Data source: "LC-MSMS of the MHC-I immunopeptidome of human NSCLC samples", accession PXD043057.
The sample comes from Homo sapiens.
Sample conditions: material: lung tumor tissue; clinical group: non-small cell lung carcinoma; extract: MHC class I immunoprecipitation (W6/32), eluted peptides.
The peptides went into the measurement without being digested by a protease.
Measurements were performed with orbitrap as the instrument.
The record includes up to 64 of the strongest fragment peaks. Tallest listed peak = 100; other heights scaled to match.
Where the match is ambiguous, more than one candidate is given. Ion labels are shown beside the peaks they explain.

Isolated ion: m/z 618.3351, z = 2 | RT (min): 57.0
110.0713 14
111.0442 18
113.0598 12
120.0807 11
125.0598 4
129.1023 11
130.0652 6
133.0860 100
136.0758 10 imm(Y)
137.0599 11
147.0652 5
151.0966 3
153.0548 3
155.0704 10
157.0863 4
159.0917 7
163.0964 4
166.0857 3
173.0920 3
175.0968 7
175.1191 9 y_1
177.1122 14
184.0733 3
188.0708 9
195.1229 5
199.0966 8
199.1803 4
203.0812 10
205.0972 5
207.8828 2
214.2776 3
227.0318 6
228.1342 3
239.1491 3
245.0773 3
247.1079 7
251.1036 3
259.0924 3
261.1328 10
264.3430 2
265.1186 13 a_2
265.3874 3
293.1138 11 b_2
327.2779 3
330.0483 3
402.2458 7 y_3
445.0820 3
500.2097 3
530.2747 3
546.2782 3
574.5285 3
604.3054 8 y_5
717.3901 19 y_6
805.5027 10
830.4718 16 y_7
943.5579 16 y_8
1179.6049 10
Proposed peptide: EYLILSDVQR
Certainty: very high, 99%
Formula: C55H90N14O18; Monoisotopic mass: 1234.6558 Da; Backbone bonds with an ion: 6 of 9; Measured neutral mass: 1234.656 Da; Residues the ladder does not order: E1-Y2, S6-D7, V8-Q9